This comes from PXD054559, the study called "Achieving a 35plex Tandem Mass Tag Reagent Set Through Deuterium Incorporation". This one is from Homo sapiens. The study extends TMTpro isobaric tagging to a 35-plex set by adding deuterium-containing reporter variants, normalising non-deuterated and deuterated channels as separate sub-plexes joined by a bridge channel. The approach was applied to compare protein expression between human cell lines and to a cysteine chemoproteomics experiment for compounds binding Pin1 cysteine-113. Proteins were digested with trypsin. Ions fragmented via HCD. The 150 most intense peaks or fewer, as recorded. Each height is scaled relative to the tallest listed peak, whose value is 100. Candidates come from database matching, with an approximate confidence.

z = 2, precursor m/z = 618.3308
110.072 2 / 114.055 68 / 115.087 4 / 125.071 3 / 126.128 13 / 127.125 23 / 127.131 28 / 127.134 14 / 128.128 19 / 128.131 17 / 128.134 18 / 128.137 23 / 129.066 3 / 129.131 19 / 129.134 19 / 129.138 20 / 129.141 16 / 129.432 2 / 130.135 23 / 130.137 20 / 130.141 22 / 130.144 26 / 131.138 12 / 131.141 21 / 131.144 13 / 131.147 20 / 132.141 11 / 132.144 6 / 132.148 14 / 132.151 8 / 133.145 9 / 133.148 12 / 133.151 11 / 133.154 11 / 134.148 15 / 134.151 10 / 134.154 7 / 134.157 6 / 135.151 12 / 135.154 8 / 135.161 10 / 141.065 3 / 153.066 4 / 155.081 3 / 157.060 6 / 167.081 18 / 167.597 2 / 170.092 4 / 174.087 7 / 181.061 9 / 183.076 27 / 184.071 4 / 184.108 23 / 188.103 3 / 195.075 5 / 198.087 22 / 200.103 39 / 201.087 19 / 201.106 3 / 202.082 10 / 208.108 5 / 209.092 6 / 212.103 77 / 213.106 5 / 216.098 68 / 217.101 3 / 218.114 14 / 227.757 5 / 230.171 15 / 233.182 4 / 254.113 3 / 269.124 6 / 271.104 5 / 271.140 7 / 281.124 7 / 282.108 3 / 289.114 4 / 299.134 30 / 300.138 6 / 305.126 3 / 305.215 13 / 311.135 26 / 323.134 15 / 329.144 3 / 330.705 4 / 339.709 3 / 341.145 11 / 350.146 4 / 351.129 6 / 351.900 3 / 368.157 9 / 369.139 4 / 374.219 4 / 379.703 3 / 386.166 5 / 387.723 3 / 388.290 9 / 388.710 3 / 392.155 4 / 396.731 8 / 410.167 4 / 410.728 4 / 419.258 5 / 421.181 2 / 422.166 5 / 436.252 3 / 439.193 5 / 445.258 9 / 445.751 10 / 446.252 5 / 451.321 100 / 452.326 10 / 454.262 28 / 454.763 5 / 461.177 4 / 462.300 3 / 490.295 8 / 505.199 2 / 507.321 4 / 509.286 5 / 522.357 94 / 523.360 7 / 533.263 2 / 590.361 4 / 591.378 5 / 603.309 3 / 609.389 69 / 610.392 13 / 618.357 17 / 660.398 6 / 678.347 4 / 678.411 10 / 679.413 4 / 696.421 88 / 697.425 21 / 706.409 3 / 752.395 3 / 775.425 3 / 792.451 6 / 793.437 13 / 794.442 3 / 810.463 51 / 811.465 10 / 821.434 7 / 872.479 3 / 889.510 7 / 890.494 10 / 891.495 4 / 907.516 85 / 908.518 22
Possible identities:
1) [+42.0106]-ASQPNSSAK[+304.2071] (confidence 99%)
Elemental formula: C45[13C]7H87N13[15N]2O19
Calculated mass: 1234.6478 Da
Intensity explained: 82%
From protein: Kinesin-like protein KIF11 (KIF11, P52732)
Protein positions: 2-10
Species: Homo sapiens
Order taken from the database: none
Annotation: y_1 +K[+304.2071] = 451.321, y_2 +A = 522.357, y_3 +S = 609.389, y_4 +S = 696.421, y_5 +N = 810.463, y_6 +P = 907.516, y_6++ = 454.262, b_1 +[+42.0106]-A = 114.055, b_2 +S = 201.087, b_3 +Q = 329.144, y_3-H2O = 591.378, y_4-H2O = 678.411, y_4-H2O++ = 339.709, y_5-H2O = 792.451, y_5-NH3 = 793.437, y_5-H2O++ = 396.731, y_6-H2O = 889.510, y_6-NH3 = 890.494, y_6-H2O++ = 445.258, y_6-NH3++ = 445.751, y_7-H2O++ = 509.286, b_2-H2O = 183.076, b_3-H2O = 311.135, int. NS-CO = 174.087, int. NS-H2O = 184.071, int. PN-CO = 184.108, int. SQ-CO = 188.103, int. SQ-H2O = 198.087, int. NS = 202.082, int. PN = 212.103, int. SQ = 216.098, int. NSS-H2O = 271.104, int. PNS-H2O = 281.124, int. NSS = 289.114, int. PNS = 299.134, int. PNSS = 386.166, whole tag = 305.215, reporter = 126.128, reporter = 127.125, reporter = 127.131, reporter = 127.134, reporter = 128.128, reporter = 128.131, reporter = 128.134, reporter = 128.137, reporter = 129.131, reporter = 129.134, reporter = 129.138, reporter = 129.141, reporter = 130.135, reporter = 130.137, reporter = 130.141, reporter = 130.144, reporter = 131.138, reporter = 131.141, reporter = 131.144, reporter = 131.147, reporter = 132.141, reporter = 132.144, reporter = 132.148, reporter = 132.151, reporter = 133.145, reporter = 133.148, reporter = 133.151, reporter = 133.154, reporter = 134.148, reporter = 134.151, reporter = 134.154, reporter = 134.157, reporter = 135.151, reporter = 135.154, reporter = 135.161, int. PN isotope = 213.106, int. SQ isotope = 217.101, int. PNS isotope = 300.138, y_6-NH3++ isotope = 446.252, y_1 isotope = 452.326, y_6++ isotope = 454.763, y_2 isotope = 523.360, y_3 isotope = 610.392, y_4-H2O isotope = 679.413, y_4 isotope = 697.425, y_5-NH3 isotope = 794.442, y_5 isotope = 811.465, y_6-NH3 isotope = 891.495, y_6 isotope = 908.518